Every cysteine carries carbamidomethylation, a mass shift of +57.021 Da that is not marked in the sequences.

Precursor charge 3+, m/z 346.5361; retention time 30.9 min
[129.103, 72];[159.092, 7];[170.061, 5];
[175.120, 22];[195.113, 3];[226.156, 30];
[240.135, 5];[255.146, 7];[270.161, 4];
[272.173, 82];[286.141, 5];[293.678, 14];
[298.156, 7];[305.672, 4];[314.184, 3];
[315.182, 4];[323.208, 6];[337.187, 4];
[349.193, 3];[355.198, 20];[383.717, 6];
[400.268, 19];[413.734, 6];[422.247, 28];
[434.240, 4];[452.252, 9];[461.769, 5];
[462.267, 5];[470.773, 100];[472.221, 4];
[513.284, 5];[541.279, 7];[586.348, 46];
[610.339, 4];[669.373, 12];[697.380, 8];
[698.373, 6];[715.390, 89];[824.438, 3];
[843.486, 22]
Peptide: PPKEWKPR
Match confidence: 99%
Elemental formula: C49H76N14O11 | Calculated mass: 1036.5818 Da | Matched intensity: 82% | Bonds covered: 7 of 7 | Observed mass: 1036.586 Da | Stretches of unproven order: none
Interpreted peaks:
[129.103, 72] (n/a);[159.092, 7] (immonium W);[170.061, 5] (n/a);
[175.120, 22] (y1);[195.113, 3] (b2);[226.156, 30] (internal PK);
[240.135, 5] (n/a);[255.146, 7] (y2-17);[270.161, 4] (n/a);
[272.173, 82] (y2);[286.141, 5] (n/a);[293.678, 14] (y4(2+));
[298.156, 7] (n/a);[305.672, 4] (n/a);[314.184, 3] (y7(3+));
[315.182, 4] (internal WK);[323.208, 6] (b3);[337.187, 4] (internal PKE-18);
[349.193, 3] (y5-18(2+));[355.198, 20] (internal PKE);[383.717, 6] (b6(2+));
[400.268, 19] (y3);[413.734, 6] (y6-17(2+));[422.247, 28] (y6(2+));
[434.240, 4] (b4-18);[452.252, 9] (b4);[461.769, 5] (y7-18(2+));
[462.267, 5] (y7-18(2+) iso1);[470.773, 100] (y7(2+));[472.221, 4] (n/a);
[513.284, 5] (n/a);[541.279, 7] (internal PKEW);[586.348, 46] (y4);
[610.339, 4] (n/a);[669.373, 12] (internal PKEWK);[697.380, 8] (y5-18);
[698.373, 6] (n/a);[715.390, 89] (y5);[824.438, 3] (n/a);
[843.486, 22] (y6)

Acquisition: Sample species: Homo sapiens. These are HCD spectra.